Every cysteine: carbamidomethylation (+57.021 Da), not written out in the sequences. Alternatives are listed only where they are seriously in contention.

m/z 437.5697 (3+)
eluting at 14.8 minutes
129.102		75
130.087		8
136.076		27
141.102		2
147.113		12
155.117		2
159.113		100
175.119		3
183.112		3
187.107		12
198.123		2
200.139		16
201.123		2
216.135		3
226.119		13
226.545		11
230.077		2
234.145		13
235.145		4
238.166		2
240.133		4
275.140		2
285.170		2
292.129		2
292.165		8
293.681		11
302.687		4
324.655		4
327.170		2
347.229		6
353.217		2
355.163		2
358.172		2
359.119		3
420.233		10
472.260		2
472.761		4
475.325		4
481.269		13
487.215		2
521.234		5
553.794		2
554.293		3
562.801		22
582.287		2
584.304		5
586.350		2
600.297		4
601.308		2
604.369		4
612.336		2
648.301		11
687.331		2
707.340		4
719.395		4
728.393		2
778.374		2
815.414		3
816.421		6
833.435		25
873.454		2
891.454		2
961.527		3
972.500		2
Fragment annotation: 147.113 y1 | 234.145 y2 | 347.229 y3 | 475.325 y4 | 238.166 y4 2+ | 604.369 y5 | 302.687 y5 2+ | 719.395 y6 | 833.435 y7 | 961.527 y8 | 481.269 y8 2+ | 562.801 y9 2+ | 612.336 y10 2+ | 187.107 b2 | 707.340 b6 | 129.102 y1-H2O | 130.087 y1-NH3 | 216.135 y2-H2O | 586.350 y5-H2O | 293.681 y5-H2O 2+ | 472.260 y8-H2O 2+ | 472.761 y8-NH3 2+ | 553.794 y9-H2O 2+ | 554.293 y9-NH3 2+ | 159.113 a2 | 183.112 int(LS-H2O) | 201.123 int(LS) | 230.077 int(ND) | 292.165 int(YK) | 358.172 int(KND) | 359.119 int(NDE) | 487.215 int(KNDE) | 521.234 int(YKND) | 136.076 imm Y
Candidate sequences:
  SVYKNDEKLSK | confident
Molecular formula: C57H95N15O20; Calculated monoisotopic mass: 1309.6878 Da; Mass error: -0.4 ppm; Matched intensity: 75%; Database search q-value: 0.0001; Protein match: Glycogen synthase (glgA, H9UAQ9); Residues: 152-162; Order taken from the database: none

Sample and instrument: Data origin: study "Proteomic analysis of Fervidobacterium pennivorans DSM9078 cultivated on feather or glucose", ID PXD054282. The sample was prepared from Fervidobacterium pennivorans DSM 9078. The sample: strain: DSM 9078; genome: CP003260. Enzymatic digestion was performed using trypsin. The instrument used was Orbitrap Exploris 480.